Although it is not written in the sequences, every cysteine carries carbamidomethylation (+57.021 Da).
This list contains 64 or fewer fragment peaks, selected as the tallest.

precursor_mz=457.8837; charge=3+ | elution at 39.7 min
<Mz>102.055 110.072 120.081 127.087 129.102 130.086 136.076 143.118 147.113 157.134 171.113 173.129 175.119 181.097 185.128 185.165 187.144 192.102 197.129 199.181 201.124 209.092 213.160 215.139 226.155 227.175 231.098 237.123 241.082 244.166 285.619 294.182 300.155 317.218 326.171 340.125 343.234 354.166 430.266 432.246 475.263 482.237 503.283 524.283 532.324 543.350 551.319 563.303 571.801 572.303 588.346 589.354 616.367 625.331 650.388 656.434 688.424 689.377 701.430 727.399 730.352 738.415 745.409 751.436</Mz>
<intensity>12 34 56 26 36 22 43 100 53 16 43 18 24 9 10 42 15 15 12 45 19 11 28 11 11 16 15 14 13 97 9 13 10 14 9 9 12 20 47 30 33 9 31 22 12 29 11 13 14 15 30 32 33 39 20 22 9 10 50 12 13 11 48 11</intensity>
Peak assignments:
ion	m/z
y1	175.12
y4	524.28
y5	625.33
y6	738.42
immonium H	110.07
immonium F	120.08
immonium Y	136.08
Potential peptides:
* M[+15.9949]FSDHLTSYVR (confidence 90%)
Modifications: oxidation on M1
Molecular formula: C60H90N16O19S
Monoisotopic mass: 1370.6289 Da
Precursor error: +0.3 ppm
Explained intensity: 15%
Backbone bonds with an ion: 4 of 10
Protein: Protein phosphatase 1 regulatory subunit 21 (Ppp1r21, Q3TDD9)
Organism: Mus musculus
Measured neutral mass: 1370.629 Da
Further peaks fit a co-eluting peptide: EELLSVPK, 2+, precursor 457.76. Ions: y1 147.11, y2 244.17, y3 343.23, y4 430.27, y5 543.35, y6 656.43

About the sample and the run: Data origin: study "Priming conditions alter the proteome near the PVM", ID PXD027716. The material is from Mus musculus. Conditions of this sample: strain: T. gondii ME49 expressing GFP and luciferase; material: bone marrow-derived dendritic cells; treatment: Toxoplasma gondii infection; time: 2 h post-infection. The digesting enzyme was trypsin. MS instrument: Q Exactive HF | fragmentation: HCD.